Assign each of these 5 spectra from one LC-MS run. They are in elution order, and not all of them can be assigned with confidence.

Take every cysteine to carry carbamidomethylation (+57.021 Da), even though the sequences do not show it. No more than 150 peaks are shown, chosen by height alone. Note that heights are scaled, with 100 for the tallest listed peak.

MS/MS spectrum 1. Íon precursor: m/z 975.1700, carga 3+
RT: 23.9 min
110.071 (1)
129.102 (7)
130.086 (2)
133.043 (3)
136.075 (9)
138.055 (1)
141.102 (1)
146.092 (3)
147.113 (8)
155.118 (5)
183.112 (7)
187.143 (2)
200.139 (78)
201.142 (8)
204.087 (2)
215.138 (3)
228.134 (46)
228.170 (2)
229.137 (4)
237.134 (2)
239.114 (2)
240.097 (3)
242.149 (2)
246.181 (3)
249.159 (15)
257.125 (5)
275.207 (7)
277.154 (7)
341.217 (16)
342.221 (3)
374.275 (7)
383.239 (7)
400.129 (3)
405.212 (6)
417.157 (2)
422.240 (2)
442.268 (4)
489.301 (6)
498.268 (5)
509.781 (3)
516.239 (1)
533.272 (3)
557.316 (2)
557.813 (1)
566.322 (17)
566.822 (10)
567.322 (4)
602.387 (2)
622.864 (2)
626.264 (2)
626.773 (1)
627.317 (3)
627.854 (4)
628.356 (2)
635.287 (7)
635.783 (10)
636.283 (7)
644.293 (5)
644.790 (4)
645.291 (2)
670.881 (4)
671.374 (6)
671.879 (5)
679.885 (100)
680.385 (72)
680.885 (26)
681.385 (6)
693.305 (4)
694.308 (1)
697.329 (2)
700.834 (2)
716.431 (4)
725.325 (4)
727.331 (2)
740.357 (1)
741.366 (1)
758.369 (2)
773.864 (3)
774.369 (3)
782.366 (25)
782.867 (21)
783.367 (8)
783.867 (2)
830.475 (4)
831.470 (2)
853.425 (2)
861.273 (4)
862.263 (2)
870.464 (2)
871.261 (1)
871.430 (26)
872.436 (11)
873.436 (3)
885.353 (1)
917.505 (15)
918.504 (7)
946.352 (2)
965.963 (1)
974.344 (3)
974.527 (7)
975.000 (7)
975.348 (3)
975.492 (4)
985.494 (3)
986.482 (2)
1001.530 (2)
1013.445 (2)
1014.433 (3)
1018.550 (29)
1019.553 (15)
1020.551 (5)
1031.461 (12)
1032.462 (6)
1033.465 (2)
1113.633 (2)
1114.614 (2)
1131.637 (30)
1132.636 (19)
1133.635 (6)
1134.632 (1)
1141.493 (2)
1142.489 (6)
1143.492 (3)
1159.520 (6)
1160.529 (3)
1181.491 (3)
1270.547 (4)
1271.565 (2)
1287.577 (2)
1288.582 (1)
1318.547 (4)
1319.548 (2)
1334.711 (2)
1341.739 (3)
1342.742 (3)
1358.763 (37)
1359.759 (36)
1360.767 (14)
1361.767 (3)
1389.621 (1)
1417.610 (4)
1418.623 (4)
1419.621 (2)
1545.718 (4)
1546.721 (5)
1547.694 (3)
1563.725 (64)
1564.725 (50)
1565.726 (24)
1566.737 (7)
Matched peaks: 147.113 (y1 +K), 246.181 (y2 +V), 383.239 (y3 +H), 498.268 (y4 +D), 871.430 (y7 +PFE), 1031.461 (y8 +C), 516.239 (y8++), 1159.520 (y9 +Q), 1287.577 (y10 +Q), 644.293 (y10++), 700.834 (y11++ +L), 1563.725 (y12 +Y), 782.366 (y12++), 830.475 (b7), 129.102 (y1-H2O), 130.086 (y1-NH3), 228.170 (y2-H2O), 853.425 (y7-H2O), 1013.445 (y8-H2O), 1014.433 (y8-NH3), 1142.489 (y9-NH3), 1270.547 (y10-NH3), 635.287 (y10-H2O++), 635.783 (y10-NH3++), 1545.718 (y12-H2O), 405.212 (QYL internal), 417.157 (QQC internal), 533.272 (QYLQ internal), 725.325 (PFEDHV internal), 110.071 (imm. H), 133.043 (imm. C(cam)), 136.075 (imm. Y), 636.283 (y10-NH3++ iso1), 644.790 (y10++ iso1), 645.291 (y10++ iso2), 782.867 (y12++ iso1), 783.367 (y12++ iso2), 783.867 (y12++ iso3), 872.436 (y7 iso1), 873.436 (y7 iso2), 1032.462 (y8 iso1), 1033.465 (y8 iso2), 1143.492 (y9-NH3 iso1), 1160.529 (y9 iso1), 1288.582 (y10 iso1), 1546.721 (y12-H2O iso1), 1564.725 (y12 iso1), 1565.726 (y12 iso2), 1566.737 (y12 iso3)
Match: (+43.01)-N(+0.98)FKALVLIAFAQYLQQCPFEDHVK
Confidence: 0.55
Also possible: N(+0.98)FK(+43.01)ALVLIAFAQYLQQCPFEDHVK (0.25); (+43.01)-NFKALVLIAFAQYLQQCPFEDHVK via the M+1 peak (0.20)

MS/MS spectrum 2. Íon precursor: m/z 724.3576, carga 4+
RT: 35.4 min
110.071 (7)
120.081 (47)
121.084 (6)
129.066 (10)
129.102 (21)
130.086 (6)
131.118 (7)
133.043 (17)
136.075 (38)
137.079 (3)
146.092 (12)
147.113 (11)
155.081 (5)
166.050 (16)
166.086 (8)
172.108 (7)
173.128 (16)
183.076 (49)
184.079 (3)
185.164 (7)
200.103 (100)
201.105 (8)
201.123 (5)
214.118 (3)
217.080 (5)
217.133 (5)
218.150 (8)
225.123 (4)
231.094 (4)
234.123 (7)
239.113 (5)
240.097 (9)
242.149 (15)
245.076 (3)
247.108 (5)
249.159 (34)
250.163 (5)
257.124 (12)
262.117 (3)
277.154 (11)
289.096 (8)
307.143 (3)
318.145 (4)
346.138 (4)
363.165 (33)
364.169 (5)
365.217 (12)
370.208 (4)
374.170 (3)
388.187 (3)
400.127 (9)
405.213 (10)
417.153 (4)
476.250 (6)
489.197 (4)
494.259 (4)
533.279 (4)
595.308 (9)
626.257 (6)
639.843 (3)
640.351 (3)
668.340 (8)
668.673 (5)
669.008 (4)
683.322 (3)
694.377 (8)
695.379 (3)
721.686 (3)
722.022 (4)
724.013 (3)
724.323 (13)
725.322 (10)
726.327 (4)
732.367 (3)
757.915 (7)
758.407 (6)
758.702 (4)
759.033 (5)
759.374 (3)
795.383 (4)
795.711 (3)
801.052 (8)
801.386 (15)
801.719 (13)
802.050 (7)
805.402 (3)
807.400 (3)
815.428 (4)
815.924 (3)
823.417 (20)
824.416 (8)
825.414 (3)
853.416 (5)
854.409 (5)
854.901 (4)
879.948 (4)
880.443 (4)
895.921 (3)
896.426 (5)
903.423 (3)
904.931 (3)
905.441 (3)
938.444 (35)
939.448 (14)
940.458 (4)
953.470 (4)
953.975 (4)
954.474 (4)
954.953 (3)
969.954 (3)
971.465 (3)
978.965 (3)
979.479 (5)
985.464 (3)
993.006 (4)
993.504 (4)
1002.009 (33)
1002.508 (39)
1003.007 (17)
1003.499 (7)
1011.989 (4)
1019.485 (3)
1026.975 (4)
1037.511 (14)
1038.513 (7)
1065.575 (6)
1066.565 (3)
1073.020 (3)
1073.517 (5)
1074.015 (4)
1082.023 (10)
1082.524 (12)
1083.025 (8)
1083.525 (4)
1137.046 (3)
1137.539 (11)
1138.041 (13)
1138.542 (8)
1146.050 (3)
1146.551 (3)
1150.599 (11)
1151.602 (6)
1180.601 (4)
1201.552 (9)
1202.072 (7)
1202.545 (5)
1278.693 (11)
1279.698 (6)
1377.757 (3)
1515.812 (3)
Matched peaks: 147.113 (y1 +K), 218.150 (y2 +A), 365.217 (y3 +F), 494.259 (y4 +E), 595.308 (y5 +T), 694.377 (y6 +V), 823.417 (y7 +E), 938.444 (y8 +N(+0.98)), 1037.511 (y9 +V), 1150.599 (y10 +L), 1278.693 (y11 +K), 639.843 (y11++), 1377.757 (y12 +V), 757.915 (y13++ +H), 815.428 (y14++ +D), 879.948 (y15++ +E), 1002.009 (y17++ +PF), 668.340 (y17+++), 1082.023 (y18++ +C), 721.686 (y18+++), 1146.050 (y19++ +Q), 200.103 (b2 +AQ), 363.165 (b3 +Y), 476.250 (b4 +L), 732.367 (b6 +QQ), 801.052 (b20+++), 129.102 (y1-H2O), 130.086 (y1-NH3), 201.123 (y2-NH3), 805.402 (y7-H2O), 993.006 (y17-H2O++), 1073.020 (y18-H2O++), 1073.517 (y18-NH3++), 1137.046 (y19-H2O++), 1137.539 (y19-NH3++), 183.076 (b2-NH3), 346.138 (b3-NH3), 172.108 (a2), 217.080 (ED-CO internal), 242.149 (LQ internal), 245.076 (ED internal), 249.159 (YL-CO internal), 257.124 (QQ internal), 277.154 (YL internal), 289.096 (QC internal), 370.208 (LQQ internal), 374.170 (PFE internal), 405.213 (QYL internal), 417.153 (QQC internal), 489.197 (PFED internal), 626.257 (PFEDH internal), 725.322 (PFEDHV internal), 110.071 (imm. H), 120.081 (imm. F), 133.043 (imm. C(cam)), 136.075 (imm. Y), 121.084 (imm. F iso1), 137.079 (imm. Y iso1), 184.079 (b2-NH3 iso1), 201.105 (b2 iso1), 250.163 (YL-CO internal iso1), 364.169 (b3 iso1), 668.673 (y17+++ iso1), 669.008 (y17+++ iso2), 695.379 (y6 iso1), 722.022 (y18+++ iso1), 726.327 (PFEDHV internal iso1), 801.386 (b20+++ iso1), 801.719 (b20+++ iso2), 802.050 (b20+++ iso3), 815.924 (y14++ iso1), 824.416 (y7 iso1), 825.414 (y7 iso2), 880.443 (y15++ iso1), 939.448 (y8 iso1), 940.458 (y8 iso2), 993.504 (y17-H2O++ iso1), 1002.508 (y17++ iso1), 1003.007 (y17++ iso2), 1038.513 (y9 iso1), 1074.015 (y18-NH3++ iso1), 1082.524 (y18++ iso1), 1083.025 (y18++ iso2), 1083.525 (y18++ iso3), 1138.041 (y19-NH3++ iso1), 1138.542 (y19-NH3++ iso2), 1146.551 (y19++ iso1), 1151.602 (y10 iso1), 1279.698 (y11 iso1)
Match: AQYLQQCPFEDHVKLVN(+0.98)EVTEFAK
Confidence: 0.99

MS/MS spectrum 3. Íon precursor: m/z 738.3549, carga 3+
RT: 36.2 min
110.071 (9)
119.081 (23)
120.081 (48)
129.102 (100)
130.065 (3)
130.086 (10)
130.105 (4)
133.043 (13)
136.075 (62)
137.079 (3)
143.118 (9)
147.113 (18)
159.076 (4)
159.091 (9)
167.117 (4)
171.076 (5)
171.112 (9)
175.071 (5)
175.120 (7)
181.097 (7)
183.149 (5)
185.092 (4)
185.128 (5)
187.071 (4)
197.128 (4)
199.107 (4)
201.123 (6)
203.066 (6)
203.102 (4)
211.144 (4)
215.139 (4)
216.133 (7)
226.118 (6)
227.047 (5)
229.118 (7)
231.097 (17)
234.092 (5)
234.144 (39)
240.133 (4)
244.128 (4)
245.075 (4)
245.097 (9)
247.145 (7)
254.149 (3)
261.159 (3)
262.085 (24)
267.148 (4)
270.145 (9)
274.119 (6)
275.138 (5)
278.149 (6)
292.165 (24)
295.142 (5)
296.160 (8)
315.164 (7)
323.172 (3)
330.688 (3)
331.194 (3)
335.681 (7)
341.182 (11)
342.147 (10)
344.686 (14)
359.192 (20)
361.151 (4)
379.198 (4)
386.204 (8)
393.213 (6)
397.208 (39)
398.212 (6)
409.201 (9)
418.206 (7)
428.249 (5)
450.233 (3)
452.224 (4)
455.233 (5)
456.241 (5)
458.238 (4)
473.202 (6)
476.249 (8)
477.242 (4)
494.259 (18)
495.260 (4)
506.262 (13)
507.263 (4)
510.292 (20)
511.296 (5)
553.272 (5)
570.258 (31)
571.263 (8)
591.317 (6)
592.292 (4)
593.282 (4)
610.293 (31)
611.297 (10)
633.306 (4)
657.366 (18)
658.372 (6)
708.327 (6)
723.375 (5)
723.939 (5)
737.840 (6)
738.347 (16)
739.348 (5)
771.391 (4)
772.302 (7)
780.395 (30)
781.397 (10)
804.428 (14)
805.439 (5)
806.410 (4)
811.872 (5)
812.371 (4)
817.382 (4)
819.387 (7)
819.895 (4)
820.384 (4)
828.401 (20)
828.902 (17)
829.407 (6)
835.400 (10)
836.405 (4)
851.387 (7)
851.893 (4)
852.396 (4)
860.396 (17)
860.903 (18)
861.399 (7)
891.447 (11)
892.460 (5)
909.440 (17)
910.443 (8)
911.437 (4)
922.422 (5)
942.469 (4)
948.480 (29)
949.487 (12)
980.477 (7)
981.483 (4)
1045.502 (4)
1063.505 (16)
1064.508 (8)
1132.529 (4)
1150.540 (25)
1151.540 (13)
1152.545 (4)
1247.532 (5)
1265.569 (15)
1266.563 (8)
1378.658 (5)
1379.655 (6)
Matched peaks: 147.113 (y1 +K), 234.144 (y2 +S), 397.208 (y3 +Y), 199.107 (y3++), 510.292 (y4 +L), 804.428 (y6 +FF), 1378.658 (y12), 811.872 (y14++ +PM(+15.99)), 860.396 (y15++ +P), 292.165 (b2 +YK), 393.213 (b3 +T), 494.259 (b4 +T), 591.317 (b5 +P), 296.160 (b5++), 344.686 (b6++ +P), 835.400 (b7 +M(+15.99)), 418.206 (b7++), 948.480 (b8 +L), 1063.505 (b9 +D), 1150.540 (b10 +S), 1265.569 (b11 +D), 129.102 (y1-H2O), 130.086 (y1-NH3), 216.133 (y2-H2O), 379.198 (y3-H2O), 828.401 (y15-CH4SO++), 851.387 (y15-H2O++), 275.138 (b2-NH3), 476.249 (b4-H2O), 335.681 (b6-H2O++), 817.382 (b7-H2O), 409.201 (b7-H2O++), 1045.502 (b9-H2O), 1132.529 (b10-H2O), 738.347 (parent+++), 175.071 (DS-CO internal), 185.092 (TT-H2O internal), 201.123 (LD-CO internal), 203.066 (DS internal), 203.102 (TT internal), 229.118 (LD internal), 245.097 (PM(+15.99) internal), 261.159 (FL internal), 267.148 (FF-CO internal), 295.142 (FF internal), 331.194 (KTT internal), 342.147 (PPM(+15.99) internal), 428.249 (KTTP internal), 455.233 (PPM(+15.99)L internal), 473.202 (PM(+15.99)LD internal), 495.260 (SFFL internal), 570.258 (PPM(+15.99)LD internal), 120.081 (imm. F), 136.075 (imm. Y), 130.105 (y1-H2O iso1), 137.079 (imm. Y iso1), 398.212 (y3 iso1), 511.296 (y4 iso1), 571.263 (PPM(+15.99)LD internal iso1), 805.439 (y6 iso1), 812.371 (y14++ iso1), 828.902 (y15-CH4SO++ iso1), 829.407 (y15-CH4SO++ iso2), 836.405 (b7 iso1), 851.893 (y15-H2O++ iso1), 852.396 (y15-H2O++ iso2), 860.903 (y15++ iso1), 861.399 (y15++ iso2), 949.487 (b8 iso1), 1064.508 (b9 iso1), 1151.540 (b10 iso1), 1152.545 (b10 iso2), 1266.563 (b11 iso1), 1379.655 (y12 iso1)
Match: YKTTPPM(+15.99)LDSDGSFFLYSK
Confidence: 0.99

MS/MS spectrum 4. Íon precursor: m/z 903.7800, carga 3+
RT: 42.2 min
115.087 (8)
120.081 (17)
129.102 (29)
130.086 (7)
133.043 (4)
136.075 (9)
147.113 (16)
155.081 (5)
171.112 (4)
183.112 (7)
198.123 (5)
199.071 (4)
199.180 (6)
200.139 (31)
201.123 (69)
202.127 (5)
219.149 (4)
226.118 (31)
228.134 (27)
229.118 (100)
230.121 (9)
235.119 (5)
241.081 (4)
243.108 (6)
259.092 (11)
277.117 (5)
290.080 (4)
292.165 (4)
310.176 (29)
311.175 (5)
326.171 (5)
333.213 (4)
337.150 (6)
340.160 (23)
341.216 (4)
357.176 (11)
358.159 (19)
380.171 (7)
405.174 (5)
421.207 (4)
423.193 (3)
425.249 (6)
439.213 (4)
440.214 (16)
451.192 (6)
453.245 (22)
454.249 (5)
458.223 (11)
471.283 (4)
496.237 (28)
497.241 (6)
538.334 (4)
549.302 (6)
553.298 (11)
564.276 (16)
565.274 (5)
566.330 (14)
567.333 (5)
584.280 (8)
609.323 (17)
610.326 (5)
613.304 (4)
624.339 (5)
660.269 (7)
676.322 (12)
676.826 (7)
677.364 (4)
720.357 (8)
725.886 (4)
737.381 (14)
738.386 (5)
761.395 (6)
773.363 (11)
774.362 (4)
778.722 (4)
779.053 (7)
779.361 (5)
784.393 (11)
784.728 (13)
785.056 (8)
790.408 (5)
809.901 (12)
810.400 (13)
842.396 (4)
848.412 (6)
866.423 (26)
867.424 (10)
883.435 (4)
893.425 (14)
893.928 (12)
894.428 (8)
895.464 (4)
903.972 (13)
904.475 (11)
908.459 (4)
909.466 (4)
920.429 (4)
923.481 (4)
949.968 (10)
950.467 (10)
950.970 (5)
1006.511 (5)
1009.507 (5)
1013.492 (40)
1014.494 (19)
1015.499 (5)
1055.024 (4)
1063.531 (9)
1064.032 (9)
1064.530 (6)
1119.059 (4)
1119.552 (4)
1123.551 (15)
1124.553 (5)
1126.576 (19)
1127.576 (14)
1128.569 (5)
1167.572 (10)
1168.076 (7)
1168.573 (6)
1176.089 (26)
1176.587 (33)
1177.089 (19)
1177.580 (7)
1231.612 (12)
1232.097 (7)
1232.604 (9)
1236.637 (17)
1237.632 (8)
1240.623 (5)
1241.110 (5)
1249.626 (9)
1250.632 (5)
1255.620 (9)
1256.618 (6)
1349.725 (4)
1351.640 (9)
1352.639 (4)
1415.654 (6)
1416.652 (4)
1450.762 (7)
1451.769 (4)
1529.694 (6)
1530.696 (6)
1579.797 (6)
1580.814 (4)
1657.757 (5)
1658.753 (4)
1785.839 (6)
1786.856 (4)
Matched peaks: 147.113 (y1 +K), 310.176 (y2 +Y), 496.237 (y4 +GE), 609.323 (y5 +L), 737.381 (y6 +Q), 866.423 (y7 +E), 1013.492 (y8 +F), 1126.576 (y9 +L), 1255.620 (y10 +E), 1415.654 (y11 +C), 1529.694 (y12 +N), 1657.757 (y13 +Q), 1785.839 (y14 +K), 893.425 (y14++), 949.968 (y15++ +I), 1006.511 (y16++ +L), 1063.531 (y17++ +N), 1176.089 (y19++ +PQ), 784.393 (y19+++), 229.118 (b2 +VE), 358.159 (b3 +E), 810.400 (b7), 923.481 (b8 +I), 129.102 (y1-H2O), 130.086 (y1-NH3), 292.165 (y2-H2O), 421.207 (y3-H2O), 720.357 (y6-NH3), 1055.024 (y17-NH3++), 1167.572 (y19-NH3++), 1231.612 (y20-H2O++), 1232.097 (y20-NH3++), 201.123 (a2), 171.112 (LG internal), 198.123 (PQ-CO internal), 200.139 (NL-CO internal), 226.118 (PQ internal), 228.134 (NL internal), 241.081 (EE-H2O internal), 243.108 (QN internal), 259.092 (EE internal), 277.117 (FE internal), 290.080 (CE internal), 340.160 (PQN internal), 341.216 (NLI internal), 405.174 (FEQ internal), 453.245 (PQNL internal), 566.330 (PQNLI internal), 120.081 (imm. F), 133.043 (imm. C(cam)), 136.075 (imm. Y), 202.127 (a2 iso1), 230.121 (b2 iso1), 454.249 (PQNL internal iso1), 497.241 (y4 iso1), 567.333 (PQNLI internal iso1), 610.326 (y5 iso1), 738.386 (y6 iso1), 784.728 (y19+++ iso1), 785.056 (y19+++ iso2), 867.424 (y7 iso1), 893.928 (y14++ iso1), 894.428 (y14++ iso2), 950.467 (y15++ iso1), 950.970 (y15++ iso2), 1014.494 (y8 iso1), 1015.499 (y8 iso2), 1064.032 (y17++ iso1), 1064.530 (y17++ iso2), 1127.576 (y9 iso1), 1168.076 (y19-NH3++ iso1), 1168.573 (y19-NH3++ iso2), 1176.587 (y19++ iso1), 1177.089 (y19++ iso2), 1177.580 (y19++ iso3), 1232.604 (y20-NH3++ iso1), 1256.618 (y10 iso1), 1416.652 (y11 iso1), 1530.696 (y12 iso1), 1658.753 (y13 iso1), 1786.856 (y14 iso1)
Match: VEEPQNLIKQNCELFEQLGEYK via the M+1 peak
Confidence: 0.90

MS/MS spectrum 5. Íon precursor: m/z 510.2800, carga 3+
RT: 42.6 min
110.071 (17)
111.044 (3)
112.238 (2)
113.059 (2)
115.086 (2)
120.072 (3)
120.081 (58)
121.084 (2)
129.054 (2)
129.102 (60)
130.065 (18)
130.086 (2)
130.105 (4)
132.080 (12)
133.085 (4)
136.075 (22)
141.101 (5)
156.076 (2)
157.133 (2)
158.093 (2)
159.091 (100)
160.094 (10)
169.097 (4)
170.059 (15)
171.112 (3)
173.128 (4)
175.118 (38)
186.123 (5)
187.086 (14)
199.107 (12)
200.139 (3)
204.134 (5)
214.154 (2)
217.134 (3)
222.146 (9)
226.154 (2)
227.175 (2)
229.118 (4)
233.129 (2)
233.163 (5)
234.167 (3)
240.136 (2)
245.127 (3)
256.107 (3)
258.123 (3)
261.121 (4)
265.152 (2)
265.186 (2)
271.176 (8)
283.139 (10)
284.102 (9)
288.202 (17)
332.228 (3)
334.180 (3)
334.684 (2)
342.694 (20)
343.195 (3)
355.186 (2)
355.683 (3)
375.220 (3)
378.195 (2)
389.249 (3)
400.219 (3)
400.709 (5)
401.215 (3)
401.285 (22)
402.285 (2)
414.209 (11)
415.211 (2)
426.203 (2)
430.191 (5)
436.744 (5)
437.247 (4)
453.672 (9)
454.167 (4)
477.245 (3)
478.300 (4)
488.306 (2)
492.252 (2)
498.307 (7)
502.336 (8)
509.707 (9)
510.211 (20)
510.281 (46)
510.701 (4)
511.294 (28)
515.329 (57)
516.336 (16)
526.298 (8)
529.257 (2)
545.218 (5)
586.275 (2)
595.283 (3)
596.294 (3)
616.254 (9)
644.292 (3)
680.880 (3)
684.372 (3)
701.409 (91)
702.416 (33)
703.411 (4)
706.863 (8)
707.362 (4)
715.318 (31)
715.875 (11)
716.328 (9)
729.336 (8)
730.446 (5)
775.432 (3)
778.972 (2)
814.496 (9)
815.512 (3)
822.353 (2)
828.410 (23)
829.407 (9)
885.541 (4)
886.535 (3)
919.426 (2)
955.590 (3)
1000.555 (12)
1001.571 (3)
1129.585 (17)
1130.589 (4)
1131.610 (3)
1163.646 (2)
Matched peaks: 175.118 (y1 +R), 288.202 (y2 +L), 401.285 (y3 +L), 515.329 (y4 +N), 701.409 (y5 +W), 814.496 (y6 +I), 885.541 (y7 +A), 1000.555 (y8 +D), 1129.585 (y9 +E), 400.219 (b4), 529.257 (b5 +E), 644.292 (b6 +D), 715.318 (b7 +A), 828.410 (b8 +I), 158.093 (y1-NH3), 271.176 (y2-NH3), 498.307 (y4-NH3), 684.372 (y5-NH3), 342.694 (y5-NH3++), 706.863 (y12-NH3++), 186.123 (GK internal), 227.175 (LL internal), 430.191 (N(+0.98)GKE internal), 159.091 (imm. W), 160.094 (imm. W iso1), 343.195 (y5-NH3++ iso1), 402.285 (y3 iso1), 516.336 (y4 iso1), 702.416 (y5 iso1), 707.362 (y12-NH3++ iso1), 716.328 (b7 iso1), 829.407 (b8 iso1), 1130.589 (y9 iso1)
Match: VN(+0.98)GKEDAIWNLLR
Confidence: 0.90

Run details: The material is from Homo sapiens. The sample: material: urine; clinical group: healthy; extract: protein fraction (ultrafiltration retentate, digested); fraction: fraction 6; method: LC-MS/MS, Q Exactive. The technique used to fragment the peptides was HCD.